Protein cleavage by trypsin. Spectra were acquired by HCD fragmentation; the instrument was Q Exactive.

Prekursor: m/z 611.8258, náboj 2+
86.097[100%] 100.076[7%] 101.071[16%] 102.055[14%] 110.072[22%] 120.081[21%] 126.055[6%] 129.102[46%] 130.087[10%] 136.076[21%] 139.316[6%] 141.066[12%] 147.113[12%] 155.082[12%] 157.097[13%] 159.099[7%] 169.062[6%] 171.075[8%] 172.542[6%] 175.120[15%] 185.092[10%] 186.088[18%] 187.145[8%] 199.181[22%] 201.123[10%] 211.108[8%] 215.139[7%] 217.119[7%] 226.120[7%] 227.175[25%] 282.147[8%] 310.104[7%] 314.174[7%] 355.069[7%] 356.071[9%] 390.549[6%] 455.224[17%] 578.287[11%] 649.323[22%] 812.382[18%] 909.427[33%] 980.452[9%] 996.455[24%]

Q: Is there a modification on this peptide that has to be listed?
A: No modification to report.

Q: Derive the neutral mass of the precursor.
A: Result 1221.637 Da; calc: (m/z − 1.00728) × 2.

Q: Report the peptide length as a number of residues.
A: 11 residues in total.

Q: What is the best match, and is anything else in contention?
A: LLSPYATQSSR
Est. probability: 0.99

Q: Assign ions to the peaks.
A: 175.120 y1 +R, 578.287 y5, 649.323 y6 +A, 812.382 y7 +Y, 909.427 y8 +P, 455.224 y8²⁺, 996.455 y9 +S, 227.175 b2 +LL, 199.181 a2, 157.097 SP-CO internal, 185.092 SP internal, 201.123 LS internal, 86.097 immonium L/I, 101.071 immonium Q, 136.076 immonium Y

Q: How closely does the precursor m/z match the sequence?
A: From the calculated m/z, 611.8250, an error of +1.4 ppm follows.

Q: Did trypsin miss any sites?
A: None were missed.

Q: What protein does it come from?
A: Deoxyguanosinetriphosphate triphosphohydrolase-like protein (ANACAC_01875, B0ME80, Anaerostipes caccae), residues 14 to 24.

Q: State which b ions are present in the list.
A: b2.